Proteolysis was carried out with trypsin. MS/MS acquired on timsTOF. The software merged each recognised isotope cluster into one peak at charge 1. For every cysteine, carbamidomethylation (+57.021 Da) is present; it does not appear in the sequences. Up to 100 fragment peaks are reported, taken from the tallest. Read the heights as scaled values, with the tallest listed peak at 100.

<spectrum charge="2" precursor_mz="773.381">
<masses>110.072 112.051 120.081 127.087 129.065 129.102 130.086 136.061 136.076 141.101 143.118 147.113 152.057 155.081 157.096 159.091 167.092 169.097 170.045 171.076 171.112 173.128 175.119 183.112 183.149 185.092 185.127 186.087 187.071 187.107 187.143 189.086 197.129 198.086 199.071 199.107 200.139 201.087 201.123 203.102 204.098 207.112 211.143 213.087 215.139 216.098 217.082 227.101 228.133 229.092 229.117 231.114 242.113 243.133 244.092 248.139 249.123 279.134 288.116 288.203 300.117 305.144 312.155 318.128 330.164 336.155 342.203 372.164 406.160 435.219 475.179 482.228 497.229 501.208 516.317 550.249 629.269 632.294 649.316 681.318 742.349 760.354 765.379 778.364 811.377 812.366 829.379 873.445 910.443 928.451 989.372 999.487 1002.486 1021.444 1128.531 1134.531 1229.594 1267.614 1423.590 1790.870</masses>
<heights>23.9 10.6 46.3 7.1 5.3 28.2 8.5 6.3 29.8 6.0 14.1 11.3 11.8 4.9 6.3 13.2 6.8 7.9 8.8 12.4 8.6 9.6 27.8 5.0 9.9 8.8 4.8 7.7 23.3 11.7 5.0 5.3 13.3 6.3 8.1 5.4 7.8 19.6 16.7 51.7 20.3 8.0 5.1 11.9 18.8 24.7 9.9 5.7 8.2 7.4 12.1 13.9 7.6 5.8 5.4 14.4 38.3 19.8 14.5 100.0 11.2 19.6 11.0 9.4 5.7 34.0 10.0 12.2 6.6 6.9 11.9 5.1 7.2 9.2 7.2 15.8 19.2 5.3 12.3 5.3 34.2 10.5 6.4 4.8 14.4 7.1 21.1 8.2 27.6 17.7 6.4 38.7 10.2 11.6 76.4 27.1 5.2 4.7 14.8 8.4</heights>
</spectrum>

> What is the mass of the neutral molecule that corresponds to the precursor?
Neutral mass = 2 × (m/z − 1.00728) = 1544.747 Da.

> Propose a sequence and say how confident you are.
{"AYHEQLSVAEITNA": "99%"}

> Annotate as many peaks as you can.
110.072 (imm. H), 136.076 (imm. Y), 186.087 (y2-H2O), 187.071 (y2-NH3), 204.098 (y2), 207.112 (a2), 288.116 (y3-NH3), 305.144 (y3), 372.164 (b3), 501.208 (b4), 629.269 (b5), 742.349 (b6), 811.377 (b7-H2O), 829.379 (b7), 910.443 (b8-H2O), 928.451 (b8), 999.487 (b9), 1128.531 (b10)

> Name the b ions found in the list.
b3, b4, b5, b6, b7, b8, b9 and b10.

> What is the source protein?
Tubulin alpha-1A chain (Tuba1a, P68369), residues 281 to 294 (other genes whose proteins hold it: 4).

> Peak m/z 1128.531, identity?
The ion b10 accounts for m/z 1128.531: the first 10 residues (AYHEQLSVAE), charge 1+.

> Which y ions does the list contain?
y2 and y3.